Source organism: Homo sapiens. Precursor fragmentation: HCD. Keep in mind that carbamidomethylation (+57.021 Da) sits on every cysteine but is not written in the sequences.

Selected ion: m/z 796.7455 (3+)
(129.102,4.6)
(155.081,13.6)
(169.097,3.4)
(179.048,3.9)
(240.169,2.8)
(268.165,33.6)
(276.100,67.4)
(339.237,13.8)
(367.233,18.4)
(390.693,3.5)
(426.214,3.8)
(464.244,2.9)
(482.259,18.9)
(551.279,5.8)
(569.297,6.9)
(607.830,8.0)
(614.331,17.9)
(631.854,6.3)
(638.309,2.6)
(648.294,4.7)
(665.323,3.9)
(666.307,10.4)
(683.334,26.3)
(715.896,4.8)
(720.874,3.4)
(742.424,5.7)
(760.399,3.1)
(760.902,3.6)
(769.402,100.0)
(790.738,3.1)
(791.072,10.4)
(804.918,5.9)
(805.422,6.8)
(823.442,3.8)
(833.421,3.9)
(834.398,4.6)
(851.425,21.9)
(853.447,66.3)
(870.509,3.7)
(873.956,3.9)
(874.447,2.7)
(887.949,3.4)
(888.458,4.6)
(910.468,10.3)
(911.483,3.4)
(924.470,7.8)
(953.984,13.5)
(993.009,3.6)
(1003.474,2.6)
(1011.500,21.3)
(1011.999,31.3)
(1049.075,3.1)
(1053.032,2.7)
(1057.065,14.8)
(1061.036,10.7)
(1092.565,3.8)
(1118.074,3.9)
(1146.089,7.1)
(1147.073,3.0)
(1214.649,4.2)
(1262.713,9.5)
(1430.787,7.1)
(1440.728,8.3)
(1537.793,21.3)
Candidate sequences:
* PGLVDSNPAPPESQEKKPLKPC, 99%
Mods: only the fixed ones; Formula: C104H170N28O34S; Theoretical neutral mass: 2387.2155 Da; Matched intensity: 86%; Bond coverage: 16 of 21; Observed mass: 2387.215 Da; Order taken from the database: P11-E12, S13-K16, P18-L19
Marked peaks:
mz,ion
179.048,y1
276.100,y2
614.331,y5
742.424,y6
1214.649,y10
607.830,y10^2
720.874,y12^2
1537.793,y13
769.402,y13^2
804.918,y14^2
853.447,y15^2
910.468,y16^2
953.984,y17^2
1011.500,y18^2
1061.036,y19^2
1146.089,y21^2
155.081,b2
268.165,b3
367.233,b4
482.259,b5
683.334,b7
851.425,b9
887.949,b17^2
993.009,b19^2
1057.065,b20^2
760.399,y13-18^2
464.244,b5-18
551.279,b6-18
665.323,b7-18
666.307,b7-17
833.421,b9-18
834.398,b9-17
240.169,a3
339.237,a4
790.738,p-18^3
791.072,p-17^3
169.097,PA internal
760.902,y13-18^2 M+1
805.422,y14^2 M+1
888.458,b17^2 M+1
1011.999,y18^2 M+1